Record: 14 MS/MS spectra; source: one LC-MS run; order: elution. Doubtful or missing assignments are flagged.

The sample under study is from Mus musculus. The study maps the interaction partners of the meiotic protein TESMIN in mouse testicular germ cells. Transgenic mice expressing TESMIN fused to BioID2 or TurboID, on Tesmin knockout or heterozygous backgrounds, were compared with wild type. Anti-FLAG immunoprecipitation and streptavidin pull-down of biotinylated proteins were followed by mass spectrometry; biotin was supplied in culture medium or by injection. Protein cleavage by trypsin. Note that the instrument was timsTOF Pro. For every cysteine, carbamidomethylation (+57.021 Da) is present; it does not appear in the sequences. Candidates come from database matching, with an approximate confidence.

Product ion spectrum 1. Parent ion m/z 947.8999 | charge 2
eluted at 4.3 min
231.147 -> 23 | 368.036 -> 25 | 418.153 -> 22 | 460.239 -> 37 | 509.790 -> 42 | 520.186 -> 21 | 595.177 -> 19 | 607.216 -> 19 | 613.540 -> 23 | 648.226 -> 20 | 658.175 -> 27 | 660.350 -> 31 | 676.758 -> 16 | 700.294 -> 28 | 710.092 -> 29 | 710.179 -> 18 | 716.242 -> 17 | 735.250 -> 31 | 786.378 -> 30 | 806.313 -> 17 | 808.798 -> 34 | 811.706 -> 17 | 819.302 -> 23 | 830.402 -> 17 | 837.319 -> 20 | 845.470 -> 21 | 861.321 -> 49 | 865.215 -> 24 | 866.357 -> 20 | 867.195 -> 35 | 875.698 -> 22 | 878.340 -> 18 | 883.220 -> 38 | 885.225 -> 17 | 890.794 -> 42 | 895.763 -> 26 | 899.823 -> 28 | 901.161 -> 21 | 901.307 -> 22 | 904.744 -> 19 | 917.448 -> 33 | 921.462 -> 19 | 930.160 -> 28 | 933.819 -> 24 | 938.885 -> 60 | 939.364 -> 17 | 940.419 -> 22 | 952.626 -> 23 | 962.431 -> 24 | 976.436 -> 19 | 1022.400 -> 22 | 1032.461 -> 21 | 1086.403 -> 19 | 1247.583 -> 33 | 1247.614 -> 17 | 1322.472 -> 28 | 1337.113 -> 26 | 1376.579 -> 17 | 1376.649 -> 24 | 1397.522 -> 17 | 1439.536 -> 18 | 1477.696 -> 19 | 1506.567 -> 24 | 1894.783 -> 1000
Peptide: CQETESNEEQSISPEK, 0.90
PTMs: only the fixed ones
Bond coverage: 6 of 15
Protein: A-kinase anchor protein 12 (Akap12, Q9WTQ5)
Stretches of unproven order: C1-E5, N7-E8, E9-Q10, S13-K16
Labelled peaks: 1894.783 -> p+; 938.885 -> p-H2O++; 460.239 -> y4+; 917.448 -> y8+; 1247.583 -> y11+; 660.350 -> y6+; 735.250 -> b6+; 1322.472 -> b11+; 648.226 -> b5+

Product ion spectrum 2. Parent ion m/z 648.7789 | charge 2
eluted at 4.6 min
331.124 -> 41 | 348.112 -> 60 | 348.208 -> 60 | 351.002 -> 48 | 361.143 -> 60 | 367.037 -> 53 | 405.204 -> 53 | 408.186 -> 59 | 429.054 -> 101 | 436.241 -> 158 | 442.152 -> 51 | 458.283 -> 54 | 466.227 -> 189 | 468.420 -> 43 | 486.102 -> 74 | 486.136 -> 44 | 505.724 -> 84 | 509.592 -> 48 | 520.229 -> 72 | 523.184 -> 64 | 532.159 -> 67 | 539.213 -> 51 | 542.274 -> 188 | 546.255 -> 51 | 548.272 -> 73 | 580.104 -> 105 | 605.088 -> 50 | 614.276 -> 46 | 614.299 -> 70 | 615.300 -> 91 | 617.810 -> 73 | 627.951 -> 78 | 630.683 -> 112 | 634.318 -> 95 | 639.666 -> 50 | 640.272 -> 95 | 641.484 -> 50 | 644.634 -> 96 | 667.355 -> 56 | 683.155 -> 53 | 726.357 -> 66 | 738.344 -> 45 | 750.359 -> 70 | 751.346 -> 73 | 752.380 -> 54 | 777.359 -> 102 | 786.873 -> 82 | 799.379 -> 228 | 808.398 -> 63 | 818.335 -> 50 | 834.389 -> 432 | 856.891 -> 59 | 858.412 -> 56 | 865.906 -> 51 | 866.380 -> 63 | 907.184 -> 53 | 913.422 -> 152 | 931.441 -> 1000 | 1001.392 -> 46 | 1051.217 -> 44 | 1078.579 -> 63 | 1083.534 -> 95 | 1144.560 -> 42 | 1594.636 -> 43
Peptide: DSYPGGSIDSGNK, 0.90
PTMs: none
Bond coverage: 5 of 12
Protein: Disintegrin and metalloproteinase domain-containing protein 2 (Adam2, Q60718)
Stretches of unproven order: D1-Y3, G6-I8, S10-K13
Labelled peaks: 931.441 -> y10+; 834.389 -> y9+; 466.227 -> y10++; 913.422 -> y10-H2O+; 777.359 -> y8+; 640.272 -> p-NH3++; 615.300 -> y6-H2O+; 520.229 -> y5+; 348.112 -> b3-H2O+; 405.204 -> y4+

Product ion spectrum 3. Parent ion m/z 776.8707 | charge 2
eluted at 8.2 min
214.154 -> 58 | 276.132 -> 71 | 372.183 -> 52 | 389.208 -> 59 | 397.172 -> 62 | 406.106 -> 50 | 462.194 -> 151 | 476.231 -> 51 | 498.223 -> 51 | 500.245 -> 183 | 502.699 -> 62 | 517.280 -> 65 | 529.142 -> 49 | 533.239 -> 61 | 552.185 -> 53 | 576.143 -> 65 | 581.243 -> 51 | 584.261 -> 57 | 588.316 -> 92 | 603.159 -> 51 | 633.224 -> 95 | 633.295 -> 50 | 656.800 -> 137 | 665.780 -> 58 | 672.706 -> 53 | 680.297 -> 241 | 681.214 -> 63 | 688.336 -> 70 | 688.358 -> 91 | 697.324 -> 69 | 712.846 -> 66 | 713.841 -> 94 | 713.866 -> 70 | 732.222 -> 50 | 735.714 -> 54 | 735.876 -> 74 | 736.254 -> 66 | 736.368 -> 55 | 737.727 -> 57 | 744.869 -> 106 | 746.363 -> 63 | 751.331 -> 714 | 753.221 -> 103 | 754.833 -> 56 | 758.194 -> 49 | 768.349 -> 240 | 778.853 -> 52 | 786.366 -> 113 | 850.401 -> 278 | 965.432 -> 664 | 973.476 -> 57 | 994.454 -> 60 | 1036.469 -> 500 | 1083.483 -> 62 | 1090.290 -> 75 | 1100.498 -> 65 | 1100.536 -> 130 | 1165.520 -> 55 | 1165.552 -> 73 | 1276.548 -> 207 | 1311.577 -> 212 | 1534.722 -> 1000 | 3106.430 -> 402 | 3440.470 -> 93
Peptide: QIFQADVAM(ox)GAETR, 0.99
PTMs: oxidation on M9
Bond coverage: 7 of 13
Protein: Unconventional myosin-VIIa (Myo7a, P97479)
Stretches of unproven order: F3-Q4, M9-R14
Labelled peaks: 751.331 -> y7+; 965.432 -> y9+; 1036.469 -> y10+; 850.401 -> y8+; 680.297 -> y6+; 768.349 -> p-NH3++; 1311.577 -> y12+; 500.245 -> b4-NH3+; 462.194 -> int(FQAD); 744.869 -> p-CH4SO++; 588.316 -> b5+; 712.846 -> y13++; 517.280 -> b4+; 214.154 -> a2+

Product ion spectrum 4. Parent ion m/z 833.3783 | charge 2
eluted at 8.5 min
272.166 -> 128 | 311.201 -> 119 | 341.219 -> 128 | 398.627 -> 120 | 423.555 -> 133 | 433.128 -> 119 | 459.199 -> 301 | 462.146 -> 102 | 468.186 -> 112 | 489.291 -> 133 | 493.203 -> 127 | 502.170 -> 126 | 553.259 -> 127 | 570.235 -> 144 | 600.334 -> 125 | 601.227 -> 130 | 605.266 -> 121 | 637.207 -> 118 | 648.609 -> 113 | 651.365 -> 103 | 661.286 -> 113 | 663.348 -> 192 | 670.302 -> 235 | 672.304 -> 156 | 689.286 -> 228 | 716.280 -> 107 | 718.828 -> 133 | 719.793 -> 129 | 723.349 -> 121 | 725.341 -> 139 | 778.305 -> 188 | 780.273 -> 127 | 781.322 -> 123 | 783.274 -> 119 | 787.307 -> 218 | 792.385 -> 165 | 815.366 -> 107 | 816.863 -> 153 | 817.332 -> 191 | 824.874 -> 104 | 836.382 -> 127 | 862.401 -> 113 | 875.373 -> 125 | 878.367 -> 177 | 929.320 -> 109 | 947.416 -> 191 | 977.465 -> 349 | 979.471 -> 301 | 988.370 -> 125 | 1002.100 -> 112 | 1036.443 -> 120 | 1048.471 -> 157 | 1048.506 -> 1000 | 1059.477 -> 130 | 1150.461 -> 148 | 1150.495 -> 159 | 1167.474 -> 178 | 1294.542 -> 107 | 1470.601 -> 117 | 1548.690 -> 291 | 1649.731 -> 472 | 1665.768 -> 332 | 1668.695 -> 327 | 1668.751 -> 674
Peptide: TENCIANAEYIDPR, 0.90
PTMs: only the fixed ones
Bond coverage: 4 of 13
Protein: Ecto-ADP-ribosyltransferase 3 (Art3, Q8R2G4)
Stretches of unproven order: T1-I5, N7-A8, Y10-R14
Labelled peaks: 1048.506 -> y9+; 977.465 -> y8+; 689.286 -> b6+; 663.348 -> y5+; 792.385 -> y6+; 601.227 -> b5-NH3+; 824.874 -> p-NH3++

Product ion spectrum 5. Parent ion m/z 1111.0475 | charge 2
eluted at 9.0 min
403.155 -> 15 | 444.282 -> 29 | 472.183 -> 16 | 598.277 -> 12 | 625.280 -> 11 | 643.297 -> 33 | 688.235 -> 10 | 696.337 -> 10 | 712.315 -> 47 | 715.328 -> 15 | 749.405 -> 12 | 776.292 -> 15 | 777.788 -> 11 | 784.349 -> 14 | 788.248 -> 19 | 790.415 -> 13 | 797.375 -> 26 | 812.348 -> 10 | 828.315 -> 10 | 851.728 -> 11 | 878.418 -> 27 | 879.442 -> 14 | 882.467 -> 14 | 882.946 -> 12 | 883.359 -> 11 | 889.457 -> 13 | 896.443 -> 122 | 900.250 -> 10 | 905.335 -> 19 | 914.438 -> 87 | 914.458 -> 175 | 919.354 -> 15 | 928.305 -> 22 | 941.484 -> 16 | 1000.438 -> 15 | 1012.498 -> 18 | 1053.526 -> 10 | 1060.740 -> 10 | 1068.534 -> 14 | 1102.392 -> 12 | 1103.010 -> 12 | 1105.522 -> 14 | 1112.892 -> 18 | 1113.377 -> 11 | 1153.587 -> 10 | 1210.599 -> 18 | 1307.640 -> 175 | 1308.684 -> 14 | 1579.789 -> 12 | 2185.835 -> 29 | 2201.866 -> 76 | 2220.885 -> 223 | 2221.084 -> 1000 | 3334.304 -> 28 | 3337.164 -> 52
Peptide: EGSALGQATVPGPPEEEQPVTK, 0.60 / something else, 0.40
Labelled peaks: 914.458 -> b10+; 1307.640 -> y12+; 896.443 -> b10-H2O+; 643.297 -> b7+; 444.282 -> y4+; 797.375 -> b9-H2O+; 1210.599 -> y11+; 1068.534 -> b12+; 1153.587 -> y10+; 696.337 -> b8-H2O+

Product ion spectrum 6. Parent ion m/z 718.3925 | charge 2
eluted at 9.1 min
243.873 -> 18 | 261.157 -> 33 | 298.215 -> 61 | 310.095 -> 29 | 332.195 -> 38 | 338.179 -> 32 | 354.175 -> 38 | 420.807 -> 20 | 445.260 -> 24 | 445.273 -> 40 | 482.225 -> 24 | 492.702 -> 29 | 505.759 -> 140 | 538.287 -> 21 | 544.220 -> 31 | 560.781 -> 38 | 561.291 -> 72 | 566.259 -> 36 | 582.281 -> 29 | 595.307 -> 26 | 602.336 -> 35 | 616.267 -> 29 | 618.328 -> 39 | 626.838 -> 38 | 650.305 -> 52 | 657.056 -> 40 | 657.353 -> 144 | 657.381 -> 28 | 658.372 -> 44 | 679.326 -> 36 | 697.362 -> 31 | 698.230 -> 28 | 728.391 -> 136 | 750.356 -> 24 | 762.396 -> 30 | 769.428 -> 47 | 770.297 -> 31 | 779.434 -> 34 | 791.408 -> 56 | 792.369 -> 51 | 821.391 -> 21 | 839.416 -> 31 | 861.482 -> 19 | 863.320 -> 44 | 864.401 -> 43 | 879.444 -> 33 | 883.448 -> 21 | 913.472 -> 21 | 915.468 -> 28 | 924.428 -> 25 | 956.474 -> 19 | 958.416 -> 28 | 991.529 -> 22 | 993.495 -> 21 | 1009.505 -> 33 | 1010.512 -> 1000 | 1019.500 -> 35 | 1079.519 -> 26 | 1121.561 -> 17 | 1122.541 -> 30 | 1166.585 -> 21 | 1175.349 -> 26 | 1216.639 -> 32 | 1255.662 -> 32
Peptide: ALLQPGQAPDIANK, 0.99
PTMs: none
Bond coverage: 8 of 13
Protein: Protein phosphatase Slingshot homolog 2 (Ssh2, Q5SW75)
Stretches of unproven order: A1-L3, G6-Q7, P9-D10, N13-K14
Labelled peaks: 1010.512 -> y10+; 657.353 -> y6+; 505.759 -> y10++; 728.391 -> y7+; 561.291 -> y11-NH3++; 298.215 -> b3+; 445.273 -> y4+; 332.195 -> y3+; 560.781 -> y11-H2O++; 354.175 -> int(PGQA); 779.434 -> b8+; 261.157 -> y2+; 839.416 -> y8-NH3+; 991.529 -> b10+; 913.472 -> y9+; 993.495 -> y10-NH3+; 1121.561 -> y11-NH3+

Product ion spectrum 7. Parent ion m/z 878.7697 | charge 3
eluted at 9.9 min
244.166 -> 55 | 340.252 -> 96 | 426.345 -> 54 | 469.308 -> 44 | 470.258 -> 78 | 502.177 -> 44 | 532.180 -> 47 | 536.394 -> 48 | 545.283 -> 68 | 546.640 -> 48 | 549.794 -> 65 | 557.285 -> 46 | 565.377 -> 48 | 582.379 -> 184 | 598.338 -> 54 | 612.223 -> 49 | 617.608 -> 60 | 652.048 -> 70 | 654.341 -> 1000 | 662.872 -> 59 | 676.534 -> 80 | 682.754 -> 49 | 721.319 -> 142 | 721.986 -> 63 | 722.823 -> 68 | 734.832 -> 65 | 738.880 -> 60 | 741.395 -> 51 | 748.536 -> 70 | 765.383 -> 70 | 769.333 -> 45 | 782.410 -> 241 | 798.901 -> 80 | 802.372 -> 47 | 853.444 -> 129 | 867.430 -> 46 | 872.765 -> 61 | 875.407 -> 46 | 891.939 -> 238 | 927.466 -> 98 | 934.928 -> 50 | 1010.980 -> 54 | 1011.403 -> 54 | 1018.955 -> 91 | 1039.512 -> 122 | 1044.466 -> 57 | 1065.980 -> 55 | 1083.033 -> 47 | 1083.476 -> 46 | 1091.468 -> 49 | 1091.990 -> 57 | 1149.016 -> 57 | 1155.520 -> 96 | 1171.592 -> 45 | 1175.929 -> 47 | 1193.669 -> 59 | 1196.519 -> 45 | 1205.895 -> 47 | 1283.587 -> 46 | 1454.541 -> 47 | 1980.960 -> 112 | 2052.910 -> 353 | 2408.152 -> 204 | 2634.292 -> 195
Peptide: LLLLEPEKQESAEDGEAQPSPEPK, 0.90
PTMs: none
Bond coverage: 13 of 23
Protein: Protamine-3 (Prm3, Q62100)
Stretches of unproven order: P6-E10, S11-A12, E13-D14, G15-E16, P21-E22, P23-K24
Labelled peaks: 654.341 -> y6+; 2052.910 -> y19+; 782.410 -> y7+; 2408.152 -> y22+; 2634.292 -> p+; 582.379 -> b5+; 721.319 -> y14++; 853.444 -> y8+; 1039.512 -> y10+; 1980.960 -> b18+; 340.252 -> b3+; 470.258 -> y4+; 765.383 -> y7-NH3+; 872.765 -> p-H2O+++; 1193.669 -> b10+; 244.166 -> y2+; 1091.468 -> y20++; 1083.033 -> b20++; 1283.587 -> y12+; 557.285 -> y5+

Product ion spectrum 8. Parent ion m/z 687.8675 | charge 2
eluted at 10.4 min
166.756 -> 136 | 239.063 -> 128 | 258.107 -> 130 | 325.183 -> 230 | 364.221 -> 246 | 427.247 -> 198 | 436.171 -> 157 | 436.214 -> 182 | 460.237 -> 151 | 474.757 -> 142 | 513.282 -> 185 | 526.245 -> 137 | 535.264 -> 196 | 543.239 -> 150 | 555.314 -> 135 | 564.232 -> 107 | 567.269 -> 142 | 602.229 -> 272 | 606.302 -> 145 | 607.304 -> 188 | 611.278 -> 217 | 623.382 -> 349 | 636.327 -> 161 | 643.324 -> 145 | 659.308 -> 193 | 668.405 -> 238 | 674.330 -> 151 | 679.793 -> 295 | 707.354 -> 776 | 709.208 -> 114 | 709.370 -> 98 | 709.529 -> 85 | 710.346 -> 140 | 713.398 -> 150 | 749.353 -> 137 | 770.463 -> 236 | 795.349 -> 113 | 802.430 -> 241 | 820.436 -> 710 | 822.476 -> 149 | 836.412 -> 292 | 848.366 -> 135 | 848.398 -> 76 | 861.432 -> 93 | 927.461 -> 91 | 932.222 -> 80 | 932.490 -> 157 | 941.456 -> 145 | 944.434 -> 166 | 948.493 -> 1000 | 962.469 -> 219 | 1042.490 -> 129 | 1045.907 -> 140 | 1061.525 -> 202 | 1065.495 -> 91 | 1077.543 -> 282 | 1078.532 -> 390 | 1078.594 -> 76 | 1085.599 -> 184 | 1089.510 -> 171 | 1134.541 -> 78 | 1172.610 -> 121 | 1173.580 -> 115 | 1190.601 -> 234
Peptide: ALLEQLTASEATK, 0.99
PTMs: none
Bond coverage: 7 of 12
Protein: Uncharacterized protein (Ccdc192, Q9DAG0)
Stretches of unproven order: A1-L2, S9-K13
Labelled peaks: 948.493 -> y9+; 707.354 -> y7+; 820.436 -> y8+; 1077.543 -> y10+; 802.430 -> y8-H2O+; 668.405 -> b6+; 1190.601 -> y11+; 427.247 -> b4+; 535.264 -> y5+; 822.476 -> b8-H2O+; 606.302 -> y6+; 474.757 -> y9++; 555.314 -> b5+; 1172.610 -> y11-H2O+; 1173.580 -> y11-NH3+

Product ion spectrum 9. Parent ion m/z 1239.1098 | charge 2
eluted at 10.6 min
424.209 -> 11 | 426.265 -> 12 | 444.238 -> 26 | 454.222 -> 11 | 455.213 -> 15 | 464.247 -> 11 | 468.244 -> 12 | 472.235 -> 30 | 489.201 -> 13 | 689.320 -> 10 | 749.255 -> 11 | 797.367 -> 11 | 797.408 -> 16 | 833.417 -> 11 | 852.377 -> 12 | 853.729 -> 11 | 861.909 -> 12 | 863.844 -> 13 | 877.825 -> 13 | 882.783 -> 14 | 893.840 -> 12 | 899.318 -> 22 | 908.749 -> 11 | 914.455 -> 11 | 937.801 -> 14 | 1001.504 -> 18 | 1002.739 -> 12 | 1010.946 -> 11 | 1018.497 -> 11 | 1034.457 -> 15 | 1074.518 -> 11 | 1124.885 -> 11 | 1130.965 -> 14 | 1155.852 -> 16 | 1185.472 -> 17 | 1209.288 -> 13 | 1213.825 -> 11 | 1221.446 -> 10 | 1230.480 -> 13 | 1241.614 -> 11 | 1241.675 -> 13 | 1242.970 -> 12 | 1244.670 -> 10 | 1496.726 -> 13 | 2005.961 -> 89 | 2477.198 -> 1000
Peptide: AAETVPDLPSPPTEAPAPASNTSTR, 0.90
PTMs: none
Bond coverage: 6 of 24
Protein: TOM1-like protein 2 (Tom1l2, Q5SRX1)
Stretches of unproven order: A1-V5, P6-L8, P9-S10, P11-A15, P16-A17, P18-N21, T22-R25
Labelled peaks: 2005.961 -> y20+; 472.235 -> b5+; 1001.504 -> y10+; 797.408 -> b8+; 1496.726 -> y15+; 464.247 -> y4+; 833.417 -> y8+; 454.222 -> b5-H2O+

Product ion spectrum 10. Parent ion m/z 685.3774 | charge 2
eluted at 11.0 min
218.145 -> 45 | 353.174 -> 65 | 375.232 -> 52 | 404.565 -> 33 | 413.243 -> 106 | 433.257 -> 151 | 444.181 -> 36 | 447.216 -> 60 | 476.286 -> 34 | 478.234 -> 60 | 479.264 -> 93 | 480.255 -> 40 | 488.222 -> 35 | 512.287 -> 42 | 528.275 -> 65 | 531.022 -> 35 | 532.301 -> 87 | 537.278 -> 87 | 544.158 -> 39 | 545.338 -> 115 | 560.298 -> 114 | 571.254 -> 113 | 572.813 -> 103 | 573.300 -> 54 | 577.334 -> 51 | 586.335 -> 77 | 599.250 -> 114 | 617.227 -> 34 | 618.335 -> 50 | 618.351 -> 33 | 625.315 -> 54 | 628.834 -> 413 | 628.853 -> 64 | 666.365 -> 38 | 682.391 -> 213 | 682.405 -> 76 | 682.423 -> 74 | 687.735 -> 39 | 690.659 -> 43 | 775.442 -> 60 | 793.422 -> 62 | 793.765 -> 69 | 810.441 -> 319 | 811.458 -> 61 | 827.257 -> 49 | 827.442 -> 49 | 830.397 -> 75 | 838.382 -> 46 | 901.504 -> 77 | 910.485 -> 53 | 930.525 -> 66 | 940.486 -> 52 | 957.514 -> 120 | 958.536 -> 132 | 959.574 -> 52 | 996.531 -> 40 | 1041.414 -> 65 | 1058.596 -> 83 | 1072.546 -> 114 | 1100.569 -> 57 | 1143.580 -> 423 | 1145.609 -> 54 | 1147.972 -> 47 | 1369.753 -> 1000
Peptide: LLADFQHIGSIR, 0.99
PTMs: none
Bond coverage: 8 of 11
Protein: Ly6/PLAUR domain-containing protein 4 (Lypd4, Q8BVP6)
Stretches of unproven order: I8-G9, S10-R12
Labelled peaks: 1369.753 -> p+; 1143.580 -> y10+; 628.834 -> y11++; 810.441 -> y7+; 957.514 -> y8+; 545.338 -> y5+; 560.298 -> b5+; 1072.546 -> y9+; 413.243 -> b4+; 479.264 -> y8++; 682.405 -> y6+; 793.422 -> y7-NH3+; 375.232 -> y3+; 940.486 -> y8-NH3+

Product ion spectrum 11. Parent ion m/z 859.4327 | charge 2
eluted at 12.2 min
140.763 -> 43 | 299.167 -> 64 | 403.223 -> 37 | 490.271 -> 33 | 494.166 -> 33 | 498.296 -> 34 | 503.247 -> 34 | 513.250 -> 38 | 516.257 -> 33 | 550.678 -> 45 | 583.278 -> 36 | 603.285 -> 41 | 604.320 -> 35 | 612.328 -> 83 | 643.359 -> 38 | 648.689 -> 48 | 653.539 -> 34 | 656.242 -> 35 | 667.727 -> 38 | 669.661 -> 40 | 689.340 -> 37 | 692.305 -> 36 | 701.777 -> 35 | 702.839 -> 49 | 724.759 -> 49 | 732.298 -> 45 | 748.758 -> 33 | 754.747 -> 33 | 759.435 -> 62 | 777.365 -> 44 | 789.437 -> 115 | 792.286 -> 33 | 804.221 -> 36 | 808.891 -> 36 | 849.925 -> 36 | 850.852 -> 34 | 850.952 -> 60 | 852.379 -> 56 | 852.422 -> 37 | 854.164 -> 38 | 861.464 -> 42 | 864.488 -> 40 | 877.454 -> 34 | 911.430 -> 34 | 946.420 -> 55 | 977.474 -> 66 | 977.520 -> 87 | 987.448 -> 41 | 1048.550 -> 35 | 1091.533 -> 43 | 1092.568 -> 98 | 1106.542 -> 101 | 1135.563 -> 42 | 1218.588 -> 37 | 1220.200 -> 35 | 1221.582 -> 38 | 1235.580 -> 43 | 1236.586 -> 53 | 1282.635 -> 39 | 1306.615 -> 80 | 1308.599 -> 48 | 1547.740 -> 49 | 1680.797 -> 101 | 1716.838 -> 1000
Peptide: VAGALAEEGMGLEEITK, 0.90
PTMs: none
Bond coverage: 6 of 16
Protein: Triokinase/FMN cyclase (Tkfc, Q8VC30)
Stretches of unproven order: V1-A2, G3-A4, E8-M10, G11-K17
Labelled peaks: 789.437 -> y7+; 1106.542 -> y10+; 612.328 -> b7+; 1306.615 -> y12+; 299.167 -> b4+; 1236.586 -> y11+ M+1; 1547.740 -> y15+; 1235.580 -> y11+; 911.430 -> b10-H2O+

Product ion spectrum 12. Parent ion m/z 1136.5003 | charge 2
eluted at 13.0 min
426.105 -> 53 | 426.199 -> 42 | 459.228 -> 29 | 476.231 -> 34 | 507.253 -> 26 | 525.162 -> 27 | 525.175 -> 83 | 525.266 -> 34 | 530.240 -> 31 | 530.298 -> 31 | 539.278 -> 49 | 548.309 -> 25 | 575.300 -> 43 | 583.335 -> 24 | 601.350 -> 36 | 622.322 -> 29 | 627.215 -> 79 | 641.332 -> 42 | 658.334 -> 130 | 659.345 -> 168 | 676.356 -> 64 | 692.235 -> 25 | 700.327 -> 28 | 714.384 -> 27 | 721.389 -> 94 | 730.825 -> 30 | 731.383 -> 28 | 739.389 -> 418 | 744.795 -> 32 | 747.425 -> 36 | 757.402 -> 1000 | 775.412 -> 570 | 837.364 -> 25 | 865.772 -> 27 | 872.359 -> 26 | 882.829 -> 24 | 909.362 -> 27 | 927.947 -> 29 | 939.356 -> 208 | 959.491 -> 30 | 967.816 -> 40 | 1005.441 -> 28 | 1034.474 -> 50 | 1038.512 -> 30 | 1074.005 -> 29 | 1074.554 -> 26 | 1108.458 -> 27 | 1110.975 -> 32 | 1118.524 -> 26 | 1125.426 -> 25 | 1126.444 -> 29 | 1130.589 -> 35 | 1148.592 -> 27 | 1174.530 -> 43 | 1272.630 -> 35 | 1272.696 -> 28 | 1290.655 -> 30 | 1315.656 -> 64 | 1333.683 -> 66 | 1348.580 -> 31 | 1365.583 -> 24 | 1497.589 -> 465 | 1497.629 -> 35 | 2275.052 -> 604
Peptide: LEQIYECTDTEDVCIVER, 0.60 / something else, 0.40
Labelled peaks: 757.402 -> y6-H2O+; 775.412 -> y6+; 1497.589 -> b12+; 658.334 -> y5-H2O+; 676.356 -> y5+

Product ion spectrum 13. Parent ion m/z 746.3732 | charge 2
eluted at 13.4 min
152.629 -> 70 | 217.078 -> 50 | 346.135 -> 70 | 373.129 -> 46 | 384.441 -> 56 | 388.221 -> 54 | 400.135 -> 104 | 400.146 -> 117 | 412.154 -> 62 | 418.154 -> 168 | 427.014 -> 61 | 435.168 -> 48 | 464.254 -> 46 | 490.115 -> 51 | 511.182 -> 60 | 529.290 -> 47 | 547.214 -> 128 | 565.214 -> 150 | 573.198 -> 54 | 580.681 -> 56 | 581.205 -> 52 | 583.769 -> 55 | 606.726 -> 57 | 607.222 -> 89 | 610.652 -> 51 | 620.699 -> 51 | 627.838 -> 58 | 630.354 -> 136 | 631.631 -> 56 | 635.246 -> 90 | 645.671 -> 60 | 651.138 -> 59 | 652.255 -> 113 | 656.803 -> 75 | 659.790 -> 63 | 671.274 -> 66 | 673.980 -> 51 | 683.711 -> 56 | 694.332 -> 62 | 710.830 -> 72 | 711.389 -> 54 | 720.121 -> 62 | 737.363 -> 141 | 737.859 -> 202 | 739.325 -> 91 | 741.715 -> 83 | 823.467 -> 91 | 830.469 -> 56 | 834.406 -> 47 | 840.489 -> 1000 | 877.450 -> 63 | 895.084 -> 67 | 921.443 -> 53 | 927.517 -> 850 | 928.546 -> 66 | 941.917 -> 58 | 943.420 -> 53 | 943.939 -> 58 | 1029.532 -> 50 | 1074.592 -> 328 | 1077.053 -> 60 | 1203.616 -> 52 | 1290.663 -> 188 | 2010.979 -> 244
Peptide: SNSEFSPLQDVLR, 0.99
PTMs: none
Bond coverage: 6 of 12
Protein: Spindle and centriole-associated protein 1 (Spice1, Q8C804)
Stretches of unproven order: S1-N2, P7-L8, Q9-R13
Labelled peaks: 840.489 -> y7+; 927.517 -> y8+; 1074.592 -> y9+; 737.859 -> p-NH3++; 1290.663 -> y11+; 418.154 -> b4+; 565.214 -> b5+; 737.363 -> p-H2O++; 630.354 -> y5+; 547.214 -> b5-H2O+; 400.146 -> b4-H2O+; 652.255 -> b6+; 823.467 -> y7-NH3+; 694.332 -> y12-NH3++; 1203.616 -> y10+; 217.078 -> int(SE); 529.290 -> y9-NH3++

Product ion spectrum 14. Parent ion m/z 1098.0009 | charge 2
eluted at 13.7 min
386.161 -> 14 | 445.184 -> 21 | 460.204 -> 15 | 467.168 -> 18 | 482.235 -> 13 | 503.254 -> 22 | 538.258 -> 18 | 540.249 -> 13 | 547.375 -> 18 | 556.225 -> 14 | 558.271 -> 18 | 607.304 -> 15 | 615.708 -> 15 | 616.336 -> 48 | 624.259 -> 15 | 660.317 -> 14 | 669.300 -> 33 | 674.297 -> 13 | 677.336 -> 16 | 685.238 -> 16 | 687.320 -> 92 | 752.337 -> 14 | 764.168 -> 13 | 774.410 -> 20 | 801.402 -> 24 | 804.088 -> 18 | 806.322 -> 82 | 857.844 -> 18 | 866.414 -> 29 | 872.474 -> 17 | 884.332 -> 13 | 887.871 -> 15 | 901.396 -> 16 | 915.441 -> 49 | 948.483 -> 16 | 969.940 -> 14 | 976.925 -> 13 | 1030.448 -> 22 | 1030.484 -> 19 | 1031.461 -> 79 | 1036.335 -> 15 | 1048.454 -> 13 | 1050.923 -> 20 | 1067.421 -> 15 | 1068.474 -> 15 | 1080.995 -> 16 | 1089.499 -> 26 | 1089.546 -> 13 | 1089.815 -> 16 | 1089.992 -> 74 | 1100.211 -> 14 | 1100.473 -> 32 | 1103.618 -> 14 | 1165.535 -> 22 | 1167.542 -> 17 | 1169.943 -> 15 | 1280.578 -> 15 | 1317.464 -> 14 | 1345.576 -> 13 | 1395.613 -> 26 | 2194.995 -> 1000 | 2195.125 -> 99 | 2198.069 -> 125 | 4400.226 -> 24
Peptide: ELDLSELDDPDSSYLQEAR, 0.99
PTMs: none
Bond coverage: 10 of 18
Protein: Death domain-associated protein 6 (Daxx, O35613)
Stretches of unproven order: E1-L2, D3-S5, D11-S12, S13-Y14, Q16-R19
Labelled peaks: 687.320 -> b6+; 915.441 -> b8+; 616.336 -> y5+; 669.300 -> b6-H2O+; 866.414 -> y7+; 1089.499 -> p-NH3++; 1395.613 -> y12+; 1030.448 -> b9+; 503.254 -> y4+; 1165.535 -> y10+; 558.271 -> b5+; 1280.578 -> y11+; 1068.474 -> y9+; 976.925 -> y17++